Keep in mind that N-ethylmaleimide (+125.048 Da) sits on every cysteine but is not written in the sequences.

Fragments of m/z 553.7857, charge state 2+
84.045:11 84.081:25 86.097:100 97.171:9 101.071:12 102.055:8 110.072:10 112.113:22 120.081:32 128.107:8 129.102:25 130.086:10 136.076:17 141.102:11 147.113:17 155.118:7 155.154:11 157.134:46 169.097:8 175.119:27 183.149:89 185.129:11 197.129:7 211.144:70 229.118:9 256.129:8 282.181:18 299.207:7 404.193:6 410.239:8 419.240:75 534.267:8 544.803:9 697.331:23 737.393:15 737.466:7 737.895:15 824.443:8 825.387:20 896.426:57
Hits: {"[Delta:H(2)C(2)]-LAAQYDPFR": "85%", "another sequence or form": "15%"}
Error: +1.1 ppm
Explained intensity: 67%
Cleavages seen: 6 of 8
Source protein: Protein lava lamp (lva, Q8MSS1)
Protein positions: 2541-2549
Species: Drosophila melanogaster
Residues the ladder does not order: L1-A2, P7-F8
Peak assignments: 84.045 -> Imm-Q-17, 86.097 -> Imm-L/I, 101.071 -> Imm-Q, 112.113 -> a1, 120.081 -> Imm-F, 136.076 -> Imm-Y, 175.119 -> y1, 183.149 -> a2, 211.144 -> b2, 282.181 -> b3, 404.193 -> y6-18^2, 410.239 -> b4, 419.240 -> y3, 534.267 -> y4, 697.331 -> y5, 825.387 -> y6, 896.426 -> y7

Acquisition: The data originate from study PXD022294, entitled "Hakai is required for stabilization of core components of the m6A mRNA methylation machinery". Organism: Drosophila melanogaster. Recorded for this sample: strain: S2R+; material: cells; genotype: control knockdown (lacZ dsRNA). Proteolysis: trypsin. Spectra were recorded on Q Exactive Plus using HCD fragmentation.